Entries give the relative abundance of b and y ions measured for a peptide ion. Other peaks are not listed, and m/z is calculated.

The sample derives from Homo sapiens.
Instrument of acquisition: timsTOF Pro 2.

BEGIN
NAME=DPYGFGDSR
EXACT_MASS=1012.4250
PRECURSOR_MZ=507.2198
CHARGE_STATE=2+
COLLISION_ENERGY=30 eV
m/e        I          ion
262.151    100        y2
376.150    58         b3
433.172    70         b4
581.268    86         y5
638.289    96         y6
801.353    65         y7
END

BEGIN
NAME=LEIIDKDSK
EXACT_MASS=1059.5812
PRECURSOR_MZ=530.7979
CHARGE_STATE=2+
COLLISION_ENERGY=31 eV
m/e        I          ion
234.145    40         y2
243.134    53         b2
349.172    46         y3
356.218    40         b3
477.267    42         y4
592.294    73         y5
705.378    100        y6
818.462    83         y7
827.451    14         b7
947.504    21         y8
END

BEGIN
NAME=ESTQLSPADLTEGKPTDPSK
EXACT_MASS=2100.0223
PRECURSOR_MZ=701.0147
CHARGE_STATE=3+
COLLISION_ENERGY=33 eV
m/e        I          ion
318.130    24         b3
331.198    34         y3
415.224    17         y8^2
446.188    28         b4
446.225    29         y4
530.269    51         y10^2
559.272    29         b5
586.812    21         y11^2
644.325    28         y6
646.304    43         b6
679.844    42         y13^2
728.370    100        y14^2
729.360    38         b14^2
771.886    74         y15^2
772.420    24         y7
828.410    52         b16^2
828.428    58         y16^2
829.441    27         y8
892.457    46         y17^2
942.981    45         y18^2
958.484    12         y9
1059.532   10         y10
1172.616   12         y11
1457.712   18         b14
1542.765   17         y15
END

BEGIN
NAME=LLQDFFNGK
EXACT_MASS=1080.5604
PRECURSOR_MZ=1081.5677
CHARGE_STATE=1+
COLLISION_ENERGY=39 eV
m/e        I          ion
470.261    54         b4
612.314    100        y5
727.341    83         y6
764.398    81         b6
855.400    17         y7
878.441    49         b7
END